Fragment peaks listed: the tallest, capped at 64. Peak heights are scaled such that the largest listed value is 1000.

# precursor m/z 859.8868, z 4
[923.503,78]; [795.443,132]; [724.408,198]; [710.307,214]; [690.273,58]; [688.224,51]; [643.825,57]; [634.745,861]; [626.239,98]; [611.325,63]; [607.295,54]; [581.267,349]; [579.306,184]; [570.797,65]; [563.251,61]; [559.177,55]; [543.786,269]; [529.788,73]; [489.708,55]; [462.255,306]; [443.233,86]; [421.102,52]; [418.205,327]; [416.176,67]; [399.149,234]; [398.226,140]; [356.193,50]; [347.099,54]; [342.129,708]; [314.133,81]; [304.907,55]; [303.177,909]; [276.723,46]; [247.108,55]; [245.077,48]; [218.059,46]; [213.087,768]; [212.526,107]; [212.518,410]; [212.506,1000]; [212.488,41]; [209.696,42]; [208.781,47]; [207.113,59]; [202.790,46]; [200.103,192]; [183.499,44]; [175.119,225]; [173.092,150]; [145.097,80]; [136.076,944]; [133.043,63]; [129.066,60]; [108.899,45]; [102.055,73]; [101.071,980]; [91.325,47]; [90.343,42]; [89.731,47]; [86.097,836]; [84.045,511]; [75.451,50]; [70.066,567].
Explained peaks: 175.119 -> y1; 303.177 -> y2; 418.205 -> y3; 581.267 -> y4; 710.307 -> y5; 634.745 -> y10²⁺; 173.092 -> b2; 443.233 -> b4; 611.325 -> b6; 724.408 -> b7; 795.443 -> b8; 398.226 -> b8²⁺; 923.503 -> b9; 462.255 -> b9²⁺; 543.786 -> b10²⁺; 579.306 -> b11²⁺; 643.825 -> b12²⁺; 563.251 -> y4-H2O; 570.797 -> b11-NH3²⁺; 145.097 -> a2; 200.103 -> int. AQ; 213.087 -> int. PD; 218.059 -> int. GC[Carbamidomethyl]; 245.077 -> int. DE; 342.129 -> int. PDE; 347.099 -> int. EGC[Carbamidomethyl]; 356.193 -> int. NLQ; 399.149 -> int. PDEG; 559.177 -> int. PDEGC[Carbamidomethyl]; 688.224 -> int. PDEGC[Carbamidomethyl]E; 70.066 -> imm. P; 84.045 -> imm. E-H2O; 86.097 -> imm. L/I; 101.071 -> imm. Q; 102.055 -> imm. E; 133.043 -> imm. C(cam); 136.076 -> imm. Y
Proposed sequence: ATNRPAIAQYAEEFNHNLQPDEGC[Carbamidomethyl]EYDQR
Certainty: near certain, 99%
Modified residues: carbamidomethylation on C24; Elemental formula: C145H214N44O52S; Calculated mass: 3435.5174 Da; Precursor error: +0.2 ppm; Explained intensity: 80%; Backbone bonds with an ion: 15 of 28; Protein match: Aconitate hydratase, mitochondrial (CNAG_01137, J9VL89); Position in protein: 314-342; Stretches of unproven order: A1-T2, N3-R4, P5-A6, E13-Q19, P20-C24

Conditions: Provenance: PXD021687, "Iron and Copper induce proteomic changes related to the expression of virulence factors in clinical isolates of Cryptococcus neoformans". In terms of species, the sample is from Cryptococcus neoformans VNI. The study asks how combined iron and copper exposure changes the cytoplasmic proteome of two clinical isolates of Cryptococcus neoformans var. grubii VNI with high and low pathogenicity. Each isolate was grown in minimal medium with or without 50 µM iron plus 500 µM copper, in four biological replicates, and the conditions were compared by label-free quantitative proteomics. Experimental condition: strain: clinical isolate 2807 (VNI); material: cytoplasmic protein extract of yeast cells; medium: minimal medium. The proteins had been digested by trypsin. Acquired on Q Exactive HF.